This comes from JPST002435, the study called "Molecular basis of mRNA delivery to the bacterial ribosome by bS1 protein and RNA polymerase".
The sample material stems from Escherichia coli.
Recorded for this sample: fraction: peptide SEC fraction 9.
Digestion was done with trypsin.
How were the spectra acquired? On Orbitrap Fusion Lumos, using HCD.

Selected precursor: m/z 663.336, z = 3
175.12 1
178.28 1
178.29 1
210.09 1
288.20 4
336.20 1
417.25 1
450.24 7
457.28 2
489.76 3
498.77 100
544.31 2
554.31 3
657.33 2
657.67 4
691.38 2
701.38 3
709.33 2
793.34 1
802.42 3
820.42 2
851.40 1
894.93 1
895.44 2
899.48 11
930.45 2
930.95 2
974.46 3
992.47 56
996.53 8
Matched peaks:
175.12  y1
288.20  y2
417.25  y3
450.24  y7^2
457.28  b5
489.76  y8-H2O^2
498.77  y8^2
544.31  b6
554.31  y4
657.33  precursor-H2O^3
657.67  precursor-NH3^3
691.38  b7
701.38  y5
709.33  b14-NH3^2
802.42  y6
820.42  b8
894.93  y16^2
895.44  y16^2+i
899.48  y7
930.45  y17^2
930.95  y17^2+i
974.46  b10-H2O
992.47  b10
996.53  y8
Assignment: KASGLSFEGDPPTFHELR (99%)
Mods: none
Elemental formula: C89H134N24O28
Monoisotopic mass: 1986.9799 Da
Matched intensity: 97%
Bonds covered: 14 of 17
Stretches of unproven order: S3-L5, G9-D10